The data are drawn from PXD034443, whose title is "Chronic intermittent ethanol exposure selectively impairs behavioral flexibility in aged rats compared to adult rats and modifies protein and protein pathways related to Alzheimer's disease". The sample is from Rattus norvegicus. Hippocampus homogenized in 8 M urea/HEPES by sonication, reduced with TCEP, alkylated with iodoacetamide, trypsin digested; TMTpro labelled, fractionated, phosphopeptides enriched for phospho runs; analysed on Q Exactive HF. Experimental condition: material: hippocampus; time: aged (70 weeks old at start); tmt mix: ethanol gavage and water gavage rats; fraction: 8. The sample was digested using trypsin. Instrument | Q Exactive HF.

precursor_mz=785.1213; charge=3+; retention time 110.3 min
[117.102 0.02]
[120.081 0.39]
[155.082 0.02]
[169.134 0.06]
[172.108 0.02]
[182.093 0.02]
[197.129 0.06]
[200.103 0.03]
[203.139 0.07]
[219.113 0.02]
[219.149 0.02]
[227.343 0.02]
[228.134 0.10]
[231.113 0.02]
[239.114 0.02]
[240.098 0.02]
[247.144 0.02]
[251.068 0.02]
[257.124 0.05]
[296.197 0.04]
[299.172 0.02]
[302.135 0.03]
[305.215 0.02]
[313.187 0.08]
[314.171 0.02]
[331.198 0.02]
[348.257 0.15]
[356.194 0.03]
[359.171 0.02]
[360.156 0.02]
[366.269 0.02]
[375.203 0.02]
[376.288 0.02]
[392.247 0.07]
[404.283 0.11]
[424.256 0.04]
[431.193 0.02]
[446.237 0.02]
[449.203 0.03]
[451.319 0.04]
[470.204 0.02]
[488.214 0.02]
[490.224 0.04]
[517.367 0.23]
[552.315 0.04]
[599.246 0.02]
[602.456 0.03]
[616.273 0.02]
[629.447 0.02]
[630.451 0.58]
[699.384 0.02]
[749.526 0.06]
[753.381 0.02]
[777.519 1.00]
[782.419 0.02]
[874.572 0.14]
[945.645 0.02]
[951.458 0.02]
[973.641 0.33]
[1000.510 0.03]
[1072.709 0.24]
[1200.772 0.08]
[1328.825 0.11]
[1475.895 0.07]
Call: (+304.21)-VLIFPVVQQFTEAFVQAL (0.99)
Elemental formula: C108[13C]7H178N22[15N]2O28 | Precursor error: +0.1 ppm | Intensity explained: 86% | Bonds covered: 12 of 17 | Protein: Importin 9 (Ipo9, D4A857) | Observed mass: 2352.342 Da
Labelled peaks: 777.519 [b4+], 630.451 [b3+], 120.081 [F immonium], 973.641 [b6+], 1072.709 [b7+], 517.367 [b2+], 874.572 [b5+], 404.283 [b1+], 1328.825 [b9+], 228.134 [internal VQ], 313.187 [y3-H2O+], 1200.772 [b8+], 1475.895 [b10+], 203.139 [y2+], 169.134 [internal PV-CO], 197.129 [internal PV], 749.526 [a4+], 257.124 [internal QQ], 424.256 [internal PVVQ], 552.315 [internal PVVQQ], 296.197 [internal PVV], 302.135 [internal TEA], 602.456 [a3+], 449.203 [internal FTEA], 356.194 [internal VQQ], 200.103 [internal QA], 219.149 [internal FV-CO], 376.288 [a1+], 299.172 [internal VQA], 331.198 [y3+], 699.384 [internal PVVQQF], 172.108 [internal QA-CO], 314.171 [y3-NH3+], 219.113 [internal AF], 247.144 [internal FV], 305.215 [tag ion], 945.645 [a6+], 375.203 [internal FVQ], 446.237 [internal AFVQ]